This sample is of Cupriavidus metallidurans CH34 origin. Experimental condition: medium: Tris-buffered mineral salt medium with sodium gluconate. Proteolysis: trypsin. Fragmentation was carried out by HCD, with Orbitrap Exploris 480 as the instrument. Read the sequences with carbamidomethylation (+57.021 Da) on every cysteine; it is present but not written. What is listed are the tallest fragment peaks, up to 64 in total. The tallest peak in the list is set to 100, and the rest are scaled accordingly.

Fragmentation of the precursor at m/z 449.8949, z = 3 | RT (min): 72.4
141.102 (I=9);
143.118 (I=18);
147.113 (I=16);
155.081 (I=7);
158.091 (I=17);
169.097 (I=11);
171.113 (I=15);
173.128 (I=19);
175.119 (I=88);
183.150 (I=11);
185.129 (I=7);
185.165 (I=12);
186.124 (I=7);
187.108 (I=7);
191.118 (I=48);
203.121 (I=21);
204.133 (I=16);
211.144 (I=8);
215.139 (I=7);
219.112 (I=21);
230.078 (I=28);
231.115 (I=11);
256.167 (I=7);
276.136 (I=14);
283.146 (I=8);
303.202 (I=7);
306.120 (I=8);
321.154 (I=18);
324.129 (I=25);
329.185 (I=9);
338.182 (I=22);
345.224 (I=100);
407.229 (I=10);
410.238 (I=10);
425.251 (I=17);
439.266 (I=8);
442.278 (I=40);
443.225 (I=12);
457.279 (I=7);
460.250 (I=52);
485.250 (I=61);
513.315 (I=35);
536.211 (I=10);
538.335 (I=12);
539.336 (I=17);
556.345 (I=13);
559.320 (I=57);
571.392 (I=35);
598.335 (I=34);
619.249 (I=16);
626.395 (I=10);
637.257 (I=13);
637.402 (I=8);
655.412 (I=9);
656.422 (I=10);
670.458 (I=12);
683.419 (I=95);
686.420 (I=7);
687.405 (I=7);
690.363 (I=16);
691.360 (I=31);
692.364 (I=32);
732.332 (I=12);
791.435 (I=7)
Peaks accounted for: {"y1": 175.119, "y2": 338.182, "y3": 485.250, "y4": 598.335, "b3": 324.129, "b5": 536.211, "b6": 637.257, "y1-NH3": 158.091, "y2-NH3": 321.154, "b3-H2O": 306.120, "b6-H2O": 619.249, "b7-H2O": 732.332}
Call: ADHPDTLLFYR
Match probability: 99%
Mods: none
Precursor error: +0.7 ppm
Bond coverage: 7 of 10
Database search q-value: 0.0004
Protein's organism: Cupriavidus metallidurans
Residues the ladder does not order: A1-H3, P4-D5